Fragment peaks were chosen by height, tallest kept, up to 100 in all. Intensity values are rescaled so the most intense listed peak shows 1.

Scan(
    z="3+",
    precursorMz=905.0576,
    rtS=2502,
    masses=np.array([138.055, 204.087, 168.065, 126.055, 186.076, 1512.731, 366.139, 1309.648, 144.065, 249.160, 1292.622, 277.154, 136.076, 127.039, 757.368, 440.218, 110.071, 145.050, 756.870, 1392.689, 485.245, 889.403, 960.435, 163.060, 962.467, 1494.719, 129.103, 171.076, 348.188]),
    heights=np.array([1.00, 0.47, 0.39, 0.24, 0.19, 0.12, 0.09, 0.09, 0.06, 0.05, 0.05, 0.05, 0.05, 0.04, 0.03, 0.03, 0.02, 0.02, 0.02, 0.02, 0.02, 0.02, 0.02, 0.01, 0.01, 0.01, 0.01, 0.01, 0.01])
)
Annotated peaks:
348.188,y3
485.245,y4
757.368,y7
277.154,b2
440.218,b3
962.467,b8
129.103,y1-18
249.160,a2
138.055,HexNAc fragment
144.065,HexNAc fragment
168.065,HexNAc-2H2O
186.076,HexNAc-H2O
204.087,HexNAc
366.139,HexHexNAc
756.870,Y1(2+)
1309.648,Y0
1512.731,Y1
110.071,immonium H
136.076,immonium Y
Ranking:
1. YLYLASNHSNK plus an N-glycan near 1404 Da; its composition is open | highly likely

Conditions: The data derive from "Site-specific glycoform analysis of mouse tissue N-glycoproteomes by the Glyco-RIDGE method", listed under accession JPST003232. Sample organism: Mus musculus. The study maps site-specific N-glycoforms across six mouse tissues (kidney, liver, pancreas, spleen, stomach, testis) to compare glycan heterogeneity between tissues. It uses an MS1-based glycopeptide detection method (Glyco-RIDGE). Glycopeptides were desialylated and some were fractionated on reversed-phase (ODS) before LC-MS. Sample conditions: material: stomach. Digestion: trypsin. Spectrometer: LTQ Orbitrap Velos.